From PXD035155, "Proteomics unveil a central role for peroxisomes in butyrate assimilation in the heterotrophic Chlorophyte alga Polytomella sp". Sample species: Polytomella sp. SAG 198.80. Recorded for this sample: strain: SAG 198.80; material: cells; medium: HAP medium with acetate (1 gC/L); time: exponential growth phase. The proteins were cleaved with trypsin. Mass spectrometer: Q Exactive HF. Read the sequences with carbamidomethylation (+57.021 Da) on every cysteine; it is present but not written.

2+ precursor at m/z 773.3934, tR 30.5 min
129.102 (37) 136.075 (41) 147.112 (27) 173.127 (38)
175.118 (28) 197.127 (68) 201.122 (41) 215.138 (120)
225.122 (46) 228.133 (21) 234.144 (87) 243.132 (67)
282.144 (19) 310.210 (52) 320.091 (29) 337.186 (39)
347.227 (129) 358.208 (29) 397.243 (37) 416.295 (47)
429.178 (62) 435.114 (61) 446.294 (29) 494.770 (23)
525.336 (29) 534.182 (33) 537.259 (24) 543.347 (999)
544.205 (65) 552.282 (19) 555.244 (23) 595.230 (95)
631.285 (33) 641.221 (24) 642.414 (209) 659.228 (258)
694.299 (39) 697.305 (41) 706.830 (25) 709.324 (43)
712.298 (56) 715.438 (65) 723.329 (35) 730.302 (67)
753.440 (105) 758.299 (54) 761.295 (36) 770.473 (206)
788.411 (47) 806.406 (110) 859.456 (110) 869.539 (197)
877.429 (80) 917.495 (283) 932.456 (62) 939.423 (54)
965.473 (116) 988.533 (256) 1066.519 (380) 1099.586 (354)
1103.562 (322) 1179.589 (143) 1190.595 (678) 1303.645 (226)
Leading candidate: ELGM[Oxidation]DDVQVPVLSK
Posterior probability: 99%
Mods: oxidation on M4
Molecular formula: C66H112N16O24S
Intensity explained: 51%
Backbone bonds with an ion: 10 of 13
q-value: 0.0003
Observed mass: 1544.772 Da
Order not fixed by the main ion series: E1-L2, G3-M4
Fragment matches: {"129.102": "y1-H2O", "147.112": "y1", "173.127": "internal LS-CO", "197.127": "internal VP", "201.122": "internal LS", "215.138": "a2", "225.122": "b2-H2O", "228.133": "internal VQ", "234.144": "y2", "243.132": "b2", "282.144": "b3-H2O", "310.210": "internal PVL", "320.091": "internal GM[Oxidation]D", "347.227": "y3", "397.243": "internal PVLS", "429.178": "b4-H2O", "435.114": "internal GM[Oxidation]DD", "446.294": "y4", "525.336": "y5-H2O", "543.347": "y5", "544.205": "b5-H2O", "642.414": "y6", "659.228": "b6-H2O", "753.440": "y7-NH3", "758.299": "b7-H2O", "770.473": "y7", "869.539": "y8", "1099.586": "y10", "1303.645": "y12"}